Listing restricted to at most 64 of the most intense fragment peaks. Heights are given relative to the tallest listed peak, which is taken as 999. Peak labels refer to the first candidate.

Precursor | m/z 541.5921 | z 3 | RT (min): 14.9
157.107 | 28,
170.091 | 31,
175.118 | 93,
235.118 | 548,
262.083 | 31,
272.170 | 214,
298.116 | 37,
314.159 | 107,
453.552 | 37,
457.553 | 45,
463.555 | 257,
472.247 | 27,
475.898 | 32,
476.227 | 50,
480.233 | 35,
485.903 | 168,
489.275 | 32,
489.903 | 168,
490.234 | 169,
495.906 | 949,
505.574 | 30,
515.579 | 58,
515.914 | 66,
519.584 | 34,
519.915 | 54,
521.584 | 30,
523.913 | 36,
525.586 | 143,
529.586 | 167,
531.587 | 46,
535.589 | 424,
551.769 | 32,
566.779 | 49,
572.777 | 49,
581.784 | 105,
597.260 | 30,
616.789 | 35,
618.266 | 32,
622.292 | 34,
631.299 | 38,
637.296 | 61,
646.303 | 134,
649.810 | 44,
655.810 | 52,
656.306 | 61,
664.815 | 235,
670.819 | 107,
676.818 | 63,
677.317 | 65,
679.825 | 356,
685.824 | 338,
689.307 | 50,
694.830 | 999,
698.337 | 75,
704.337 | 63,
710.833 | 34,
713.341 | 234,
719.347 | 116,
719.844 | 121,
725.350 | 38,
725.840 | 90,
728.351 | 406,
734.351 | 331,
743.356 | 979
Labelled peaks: none
Call: no reliable match

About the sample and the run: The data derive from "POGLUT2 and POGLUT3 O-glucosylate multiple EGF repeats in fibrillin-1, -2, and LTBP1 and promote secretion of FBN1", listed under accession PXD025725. This one is from Homo sapiens. Sample conditions: strain: HEK293T; material: recombinant protein purified from conditioned medium; genotype: wild type; protein: LTBP1. Proteins were proteolysed with trypsin. Measured on Q Exactive (HCD).